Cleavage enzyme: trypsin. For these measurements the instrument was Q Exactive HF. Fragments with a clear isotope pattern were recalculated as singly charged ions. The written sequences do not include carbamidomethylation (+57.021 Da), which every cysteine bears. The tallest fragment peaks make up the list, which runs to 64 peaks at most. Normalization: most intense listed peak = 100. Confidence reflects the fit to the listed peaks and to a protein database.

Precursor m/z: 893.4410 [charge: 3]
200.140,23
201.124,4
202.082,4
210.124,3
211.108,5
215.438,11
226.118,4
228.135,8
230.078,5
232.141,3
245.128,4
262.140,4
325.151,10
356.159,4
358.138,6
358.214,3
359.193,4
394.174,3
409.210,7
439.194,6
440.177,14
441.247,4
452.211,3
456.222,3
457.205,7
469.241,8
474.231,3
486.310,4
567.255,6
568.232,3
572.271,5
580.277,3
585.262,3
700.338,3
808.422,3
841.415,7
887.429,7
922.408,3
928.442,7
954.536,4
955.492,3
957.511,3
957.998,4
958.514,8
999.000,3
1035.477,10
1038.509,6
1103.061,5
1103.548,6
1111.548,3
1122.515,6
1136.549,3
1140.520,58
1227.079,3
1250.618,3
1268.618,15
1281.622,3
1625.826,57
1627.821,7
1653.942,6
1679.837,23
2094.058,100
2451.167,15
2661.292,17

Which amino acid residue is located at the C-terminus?
It is lysine (K).

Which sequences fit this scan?
QVNDQPSGNLPFLKPDDIQYFDK 0.99

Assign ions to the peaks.
- 262.140: y2 +DK
- 409.210: y3 +F
- 572.271: y4 +Y
- 700.338: y5 +Q
- 928.442: y7 +DI
- 1140.520: y9 +PD
- 1268.618: y10 +K
- 1625.826: y13 +PFL
- 955.492: y16 2+ +GNL
- 999.000: y17 2+ +S
- 2094.058: y18 +P
- 1111.548: y19 2+ +Q
- 2451.167: y21 +ND
- 228.135: b2 +QV
- 457.205: b4 +ND
- 585.262: b5 +Q
- 1122.515: y9-H2O
- 1250.618: y10-H2O
- 1103.061: y19-NH3 2+
- 210.124: b2-H2O
- 211.108: b2-NH3
- 325.151: b3-NH3
- 439.194: b4-H2O
- 440.177: b4-NH3
- 567.255: b5-H2O
- 568.232: b5-NH3
- 922.408: b9-H2O
- 1035.477: b10-H2O
- 200.140: a2
- 887.429: precursor-H2O 3+
- 202.082: internal ND-CO
- 226.118: internal QP
- 230.078: internal ND
- 245.128: internal PF
- 356.159: internal PSGN
- 358.138: internal NDQ
- 358.214: internal LPF
- 469.241: internal PSGNL
- 486.310: internal PFLK

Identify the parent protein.
Splicing factor 3B subunit 1 (sf3b1, F1QQZ1), residues 466 to 488.

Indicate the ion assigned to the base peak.
The peak at m/z 2094.058 is the ion y18, which here means the last 18 residues (PSGNLPFLKPDDIQYFDK), charge 1+.

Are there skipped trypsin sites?
None present.

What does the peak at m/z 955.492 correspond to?
m/z 955.492 is due to y16 2+, that is, the last 16 residues (GNLPFLKPDDIQYFDK), charge 2+.